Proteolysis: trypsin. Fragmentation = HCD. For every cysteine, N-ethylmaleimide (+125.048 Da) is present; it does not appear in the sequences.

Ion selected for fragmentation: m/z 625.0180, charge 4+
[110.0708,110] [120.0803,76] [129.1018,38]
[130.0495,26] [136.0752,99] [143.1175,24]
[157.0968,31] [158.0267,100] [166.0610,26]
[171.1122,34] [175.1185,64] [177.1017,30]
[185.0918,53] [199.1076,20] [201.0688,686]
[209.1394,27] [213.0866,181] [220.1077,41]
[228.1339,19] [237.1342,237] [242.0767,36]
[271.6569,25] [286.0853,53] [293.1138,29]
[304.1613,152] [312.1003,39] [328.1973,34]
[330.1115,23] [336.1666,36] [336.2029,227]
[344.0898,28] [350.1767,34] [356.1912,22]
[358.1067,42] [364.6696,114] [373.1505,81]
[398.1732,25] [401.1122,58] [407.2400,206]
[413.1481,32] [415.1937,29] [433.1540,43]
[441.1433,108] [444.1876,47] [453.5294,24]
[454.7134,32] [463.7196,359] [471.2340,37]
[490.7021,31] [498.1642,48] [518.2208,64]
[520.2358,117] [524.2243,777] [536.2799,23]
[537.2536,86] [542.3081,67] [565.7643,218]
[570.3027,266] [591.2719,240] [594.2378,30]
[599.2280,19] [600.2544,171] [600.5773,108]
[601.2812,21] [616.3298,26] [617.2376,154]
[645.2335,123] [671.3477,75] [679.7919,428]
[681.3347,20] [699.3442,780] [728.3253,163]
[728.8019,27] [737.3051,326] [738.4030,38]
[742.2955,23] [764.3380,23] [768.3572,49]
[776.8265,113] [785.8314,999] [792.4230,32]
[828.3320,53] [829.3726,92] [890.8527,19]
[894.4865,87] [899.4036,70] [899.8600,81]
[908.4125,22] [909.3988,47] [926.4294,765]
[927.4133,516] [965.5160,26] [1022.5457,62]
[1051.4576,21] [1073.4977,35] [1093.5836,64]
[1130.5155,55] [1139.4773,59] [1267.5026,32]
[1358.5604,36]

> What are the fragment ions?
175.1185 [y1+]; 304.1613 [y2+]; 520.2358 [y4+]; 591.2719 [y5+]; 728.3253 [y6+]; 364.6696 [y6++]; 829.3726 [y7+]; 415.1937 [y7++]; 926.4294 [y8+]; 463.7196 [y8++]; 1073.4977 [y9+]; 537.2536 [y9++]; 1130.5155 [y10+]; 565.7643 [y10++]; 679.7919 [y11++]; 453.5294 [y11+++]; 737.3051 [y12++]; 785.8314 [y13++]; 524.2243 [y13+++]; 899.8600 [y14++]; 600.2544 [y19++++]; 237.1342 [b2+]; 336.2029 [b3+]; 407.2400 [b4+]; 570.3027 [b5+]; 699.3442 [b6+]; 350.1767 [b6++]; 1139.4773 [b9+]; 908.4125 [y8-H2O+]; 454.7134 [y8-H2O++]; 776.8265 [y13-H2O++]; 890.8527 [y14-H2O++]; 681.3347 [b6-H2O+]; 909.3988 [b7-H2O+]; 209.1394 [a2+]; 542.3081 [a5+]; 671.3477 [a6+]; 143.1175 [internal-VA-CO]; 171.1122 [internal-VA]; 185.0918 [internal-PD-CO]; 199.1076 [internal-PT]; 213.0866 [internal-PD]; 286.0853 [internal-CG]; 293.1138 [internal-YE]; 330.1115 [internal-EC-CO]; 336.1666 [internal-PTH]; 344.0898 [internal-DC]; 358.1067 [internal-EC]; 401.1122 [internal-DCG]; 433.1540 [internal-CGF]; 441.1433 [internal-CPD]; 471.2340 [internal-HVAY]; 498.1642 [internal-PDCG]; 645.2335 [internal-PDCGF]; 110.0708 [H immonium]; 120.0803 [F immonium]; 136.0752 [Y immonium]

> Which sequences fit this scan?
VHVAYECPDCGFPTHASEER
Match confidence: very strong